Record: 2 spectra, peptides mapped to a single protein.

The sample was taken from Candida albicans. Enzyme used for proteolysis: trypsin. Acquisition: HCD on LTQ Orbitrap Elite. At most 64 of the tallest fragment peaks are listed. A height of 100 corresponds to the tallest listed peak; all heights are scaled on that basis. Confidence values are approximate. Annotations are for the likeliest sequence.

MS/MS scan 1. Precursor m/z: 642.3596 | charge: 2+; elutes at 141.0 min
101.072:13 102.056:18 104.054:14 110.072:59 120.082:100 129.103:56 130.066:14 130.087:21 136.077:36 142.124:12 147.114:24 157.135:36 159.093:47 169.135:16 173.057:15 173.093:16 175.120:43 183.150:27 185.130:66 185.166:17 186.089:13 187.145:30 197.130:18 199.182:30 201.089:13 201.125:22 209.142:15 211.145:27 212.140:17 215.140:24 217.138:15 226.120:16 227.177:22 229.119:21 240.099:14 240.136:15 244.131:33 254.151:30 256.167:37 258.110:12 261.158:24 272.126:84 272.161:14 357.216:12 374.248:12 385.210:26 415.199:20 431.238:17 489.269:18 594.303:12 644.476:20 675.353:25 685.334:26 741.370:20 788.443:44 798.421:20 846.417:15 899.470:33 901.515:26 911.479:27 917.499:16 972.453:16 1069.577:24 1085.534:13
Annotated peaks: [(102.056, "imm E"), (120.082, "imm F"), (136.077, "imm Y"), (175.120, "y1"), (187.145, "a2"), (197.130, "b2-H2O"), (215.140, "b2"), (254.151, "b3-H2O"), (272.161, "b3"), (685.334, "y5"), (798.421, "y6"), (899.470, "y7"), (1069.577, "y9")]
Best candidate: LTGLTIAEYFR, probability 0.99

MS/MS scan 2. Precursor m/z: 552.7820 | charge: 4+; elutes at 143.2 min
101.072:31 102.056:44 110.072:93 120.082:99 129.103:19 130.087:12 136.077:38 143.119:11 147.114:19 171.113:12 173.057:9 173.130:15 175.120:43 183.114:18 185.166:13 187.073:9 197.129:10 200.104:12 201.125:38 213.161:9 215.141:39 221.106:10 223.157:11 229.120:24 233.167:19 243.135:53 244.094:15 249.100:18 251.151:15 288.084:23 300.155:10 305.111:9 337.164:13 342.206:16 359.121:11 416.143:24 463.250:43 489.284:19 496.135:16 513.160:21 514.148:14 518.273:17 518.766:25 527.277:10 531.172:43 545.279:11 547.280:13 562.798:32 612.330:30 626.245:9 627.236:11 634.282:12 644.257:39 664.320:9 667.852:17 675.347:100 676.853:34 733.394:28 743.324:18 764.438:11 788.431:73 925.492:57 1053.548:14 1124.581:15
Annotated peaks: [(101.072, "imm Q"), (102.056, "imm E"), (110.072, "imm H"), (143.119, "int(VA-CO)"), (171.113, "int(VA)"), (173.057, "b2"), (173.130, "int(TV-CO)"), (175.120, "y1"), (183.114, "int(TV-H2O)"), (185.166, "int(LV-CO)"), (187.073, "int(GE)"), (200.104, "int(AQ)"), (201.125, "int(TV)"), (213.161, "int(LV)"), (215.141, "int(LE-CO)"), (223.157, "int(HL-CO)"), (229.120, "int(DL)"), (243.135, "int(LE)"), (244.094, "int(DQ)"), (251.151, "int(HL)"), (288.084, "b3"), (300.155, "int(EVA)"), (337.164, "int(AQH)"), (342.206, "int(VLE)"), (359.121, "int(DQD)"), (416.143, "b4"), (463.250, "y8²⁺"), (489.284, "y4"), (513.160, "b5-H2O"), (514.148, "b5-NH3"), (518.273, "y9-H2O²⁺"), (518.766, "y9-NH3²⁺"), (527.277, "y9²⁺"), (531.172, "b5"), (562.798, "y10²⁺"), (612.330, "y11²⁺"), (626.245, "b6-H2O"), (627.236, "b6-NH3"), (644.257, "b6"), (667.852, "y12-H2O²⁺"), (675.347, "y6"), (676.853, "y12²⁺"), (733.394, "y13²⁺"), (743.324, "b7"), (788.431, "y7"), (925.492, "y8"), (1053.548, "y9"), (1124.581, "y10")]
Best candidate: N(+0.98)GDQDLVLEVAQHLGENTVR, probability 0.95

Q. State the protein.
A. ATP synthase subunit beta (ATP2, A0A1D8PKZ9).

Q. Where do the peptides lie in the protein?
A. NGDQDLVLEVAQHLGENTVR (67-86), LTGLTIAEYFR (260-270).

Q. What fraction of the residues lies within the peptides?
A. Covered residues: 31/504 (6%).